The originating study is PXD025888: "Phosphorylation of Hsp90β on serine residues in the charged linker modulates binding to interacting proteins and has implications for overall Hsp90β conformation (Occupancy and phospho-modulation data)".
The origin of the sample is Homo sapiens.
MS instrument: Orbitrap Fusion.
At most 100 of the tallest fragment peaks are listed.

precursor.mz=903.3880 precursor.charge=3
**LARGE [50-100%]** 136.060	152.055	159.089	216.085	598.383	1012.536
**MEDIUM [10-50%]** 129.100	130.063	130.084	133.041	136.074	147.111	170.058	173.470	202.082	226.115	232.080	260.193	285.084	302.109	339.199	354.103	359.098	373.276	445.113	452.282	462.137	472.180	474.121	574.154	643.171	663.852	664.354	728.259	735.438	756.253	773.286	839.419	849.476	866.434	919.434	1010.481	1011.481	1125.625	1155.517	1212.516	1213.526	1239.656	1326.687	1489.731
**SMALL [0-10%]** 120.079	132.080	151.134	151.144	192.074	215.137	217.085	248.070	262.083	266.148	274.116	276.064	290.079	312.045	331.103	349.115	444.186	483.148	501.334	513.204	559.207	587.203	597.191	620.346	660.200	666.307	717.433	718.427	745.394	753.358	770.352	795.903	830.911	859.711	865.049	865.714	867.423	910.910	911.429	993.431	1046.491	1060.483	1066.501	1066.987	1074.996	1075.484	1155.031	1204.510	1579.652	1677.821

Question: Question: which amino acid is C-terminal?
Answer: K = lysine.

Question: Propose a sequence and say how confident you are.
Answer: WDC(cam)ES(ph)IC(cam)STYSNLYNHPQLIK (almost certain)

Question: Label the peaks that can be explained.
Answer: y5 (598.383) | imm. W (159.089) | y8 (1012.536) | imm. Y (136.074) | y7 (849.476) | y11 (1326.687) | y15++ (919.434) | y1 (147.111) | b2 (302.109) | imm. C(cam) (133.041) | y2 (260.193) | y6 (735.438) | y9 (1125.625) | internal PQL (339.199) | y10 (1239.656) | y1-NH3 (130.084) | y3 (373.276) | y14++ (839.419) | b3 (462.137) | internal SN (202.082) | y1-H2O (129.100) | y17-H3PO4++ (1010.481) | b6-H3PO4 (773.286) | y20-H3PO4++ (1212.516) | internal PQLI (452.282) | y11++ 13C (664.354) | y11++ (663.852) | internal PQ (226.115) | y19-H3PO4++ 13C (1155.517) | y12++ (745.394) | y19-H3PO4++ (1155.031) | internal C(cam)ST-H2O (331.103) | internal C(cam)E (290.079) | y18-H3PO4++ (1074.996) | internal DC(cam) (276.064) | y13++ (795.903) | y18-H3PO4++ 13C (1075.484) | a2 (274.116) | y4 (501.334) | internal C(cam)S (248.070) | y10++ (620.346) | internal C(cam)E-CO (262.083) | y14-NH3++ (830.911) | y14 (1677.821) | y15-NH3++ (910.910) | b5-H3PO4 (660.200) | internal C(cam)ST (349.115)

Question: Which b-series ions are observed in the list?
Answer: b2 and b3.

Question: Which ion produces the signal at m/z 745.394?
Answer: The peak at m/z 745.394 is y12++: the last 12 residues (YSNLYNHPQLIK), charge 2+.

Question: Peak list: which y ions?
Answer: y1, y2, y3, y4, y5, y6, y7, y8, y9, y10, y11, y12, y13, y14 and y15.

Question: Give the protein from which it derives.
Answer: Protein LTV1 homolog (LTV1, Q96GA3), residues 348 to 368.